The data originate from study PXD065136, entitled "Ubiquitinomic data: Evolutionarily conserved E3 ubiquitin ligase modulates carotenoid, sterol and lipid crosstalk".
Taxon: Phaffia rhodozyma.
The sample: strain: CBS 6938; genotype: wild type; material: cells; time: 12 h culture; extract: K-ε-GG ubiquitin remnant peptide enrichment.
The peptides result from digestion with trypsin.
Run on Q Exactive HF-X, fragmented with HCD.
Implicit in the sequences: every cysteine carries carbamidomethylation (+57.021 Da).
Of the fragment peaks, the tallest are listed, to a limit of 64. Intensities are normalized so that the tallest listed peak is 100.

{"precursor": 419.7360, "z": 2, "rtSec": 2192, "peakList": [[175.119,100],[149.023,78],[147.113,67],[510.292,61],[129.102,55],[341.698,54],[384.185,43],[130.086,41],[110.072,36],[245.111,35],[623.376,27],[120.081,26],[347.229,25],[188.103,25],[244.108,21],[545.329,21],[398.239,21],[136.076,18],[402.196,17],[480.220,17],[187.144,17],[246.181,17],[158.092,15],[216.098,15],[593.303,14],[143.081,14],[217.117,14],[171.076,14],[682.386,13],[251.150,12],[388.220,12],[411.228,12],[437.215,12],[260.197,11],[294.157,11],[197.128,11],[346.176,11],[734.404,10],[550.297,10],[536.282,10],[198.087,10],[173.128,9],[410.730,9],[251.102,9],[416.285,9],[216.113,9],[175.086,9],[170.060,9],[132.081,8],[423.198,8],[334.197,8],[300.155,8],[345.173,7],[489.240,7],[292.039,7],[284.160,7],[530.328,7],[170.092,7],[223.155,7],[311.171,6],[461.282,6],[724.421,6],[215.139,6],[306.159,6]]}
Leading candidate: NTIYSIK 0.99
Modifications: none; Formula: C38H63N9O12; Intensity explained: 32%; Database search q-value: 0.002; Protein: leucine--tRNA ligase (A0A0F7SJW3); Residues: 270-276; Organism: Phaffia rhodozyma
Fragment assignments: 129.102 -> y1-H2O | 130.086 -> y1-NH3 | 136.076 -> immonium Y | 147.113 -> y1 | 188.103 -> a2 | 198.087 -> b2-H2O | 216.098 -> b2 | 260.197 -> y2 | 311.171 -> b3-H2O | 347.229 -> y3 | 410.730 -> precursor-H2O^2+ | 411.228 -> precursor-NH3^2+ | 510.292 -> y4 | 623.376 -> y5 | 724.421 -> y6